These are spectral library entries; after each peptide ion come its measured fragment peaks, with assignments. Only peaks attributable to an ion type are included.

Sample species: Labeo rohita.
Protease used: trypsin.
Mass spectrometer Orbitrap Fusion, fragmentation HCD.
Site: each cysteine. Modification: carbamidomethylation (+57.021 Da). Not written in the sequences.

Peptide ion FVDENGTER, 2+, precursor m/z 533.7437
102.054,"4" imm E
120.079,"55" imm F
175.118,"10" y1
219.147,"57" a2
247.142,"12" b2
362.165,"5" b3
576.268,"11" y5
705.312,"13" y6
820.336,"100" y7
919.409,"10" y8
Est. probability: 99%

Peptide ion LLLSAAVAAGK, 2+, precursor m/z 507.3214
129.101,"46" y1-H2O
130.085,"5" y1-NH3
147.112,"14" y1
173.127,"5" internal LS-CO
186.123,"4" y2-H2O
199.179,"100" a2
201.122,"9" internal LS
204.133,"18" y2
227.174,"56" b2
242.148,"5" internal AAV
275.170,"16" y3
329.180,"5" y4-NH3
340.257,"4" b3
343.196,"6" internal LSAA
346.207,"22" y4
445.276,"9" y5
516.311,"11" y6
587.349,"19" y7
674.381,"61" y8
787.461,"72" y9
900.547,"9" y10
Est. probability: 99%

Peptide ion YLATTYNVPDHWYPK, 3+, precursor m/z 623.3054
129.101,"89" y1-H2O
130.085,"6" y1-NH3
136.075,"100" imm Y
147.112,"12" y1
244.164,"29" y2
249.158,"69" a2
277.153,"19" b2
311.171,"7" internal NVP
407.226,"8" y3
699.283,"13" internal PDHWY
942.438,"48" y7
1041.506,"8" y8
1155.543,"13" y9
1318.622,"6" y10
Est. probability: 99%

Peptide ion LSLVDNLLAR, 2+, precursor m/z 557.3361
157.133,"20" internal LA-CO
173.127,"34" a2
175.118,"22" y1
185.128,"16" internal LA
185.163,"16" internal LV-CO
199.179,"19" internal LL-CO
201.122,"47" b2
213.157,"8" internal LV
227.174,"12" internal LL
228.133,"10" internal NL
230.075,"9" internal DN
296.195,"33" b3-H2O
343.158,"11" internal DNL
359.237,"9" y3
586.362,"24" y5
701.389,"100" y6
800.453,"79" y7
913.539,"41" y8
1000.568,"37" y9
Est. probability: 99%